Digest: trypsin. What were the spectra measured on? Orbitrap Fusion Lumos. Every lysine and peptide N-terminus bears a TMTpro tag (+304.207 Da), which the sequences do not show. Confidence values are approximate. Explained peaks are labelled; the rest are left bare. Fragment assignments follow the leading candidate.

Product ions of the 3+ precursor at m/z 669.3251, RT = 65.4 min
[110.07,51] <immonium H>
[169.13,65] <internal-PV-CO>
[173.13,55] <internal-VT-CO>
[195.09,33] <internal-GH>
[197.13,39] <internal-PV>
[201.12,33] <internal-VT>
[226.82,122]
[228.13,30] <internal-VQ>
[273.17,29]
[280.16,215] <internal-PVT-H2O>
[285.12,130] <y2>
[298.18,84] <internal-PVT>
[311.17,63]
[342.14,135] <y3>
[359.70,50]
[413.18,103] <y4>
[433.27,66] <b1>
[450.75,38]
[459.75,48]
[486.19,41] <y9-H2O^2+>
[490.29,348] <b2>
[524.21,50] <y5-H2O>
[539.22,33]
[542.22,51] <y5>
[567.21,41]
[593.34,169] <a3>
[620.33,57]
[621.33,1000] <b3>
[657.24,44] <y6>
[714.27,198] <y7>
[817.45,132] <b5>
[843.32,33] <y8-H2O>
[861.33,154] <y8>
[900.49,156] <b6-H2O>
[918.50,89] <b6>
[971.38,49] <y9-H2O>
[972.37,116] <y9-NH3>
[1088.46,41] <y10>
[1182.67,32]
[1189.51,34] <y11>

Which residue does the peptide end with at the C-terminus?
Glutamate (E).

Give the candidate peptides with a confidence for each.
QGMPVTVQFGDEAGHE (99%)

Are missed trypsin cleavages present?
None.

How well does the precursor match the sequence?
From the calculated m/z, 669.3251, an error of -0.1 ppm follows.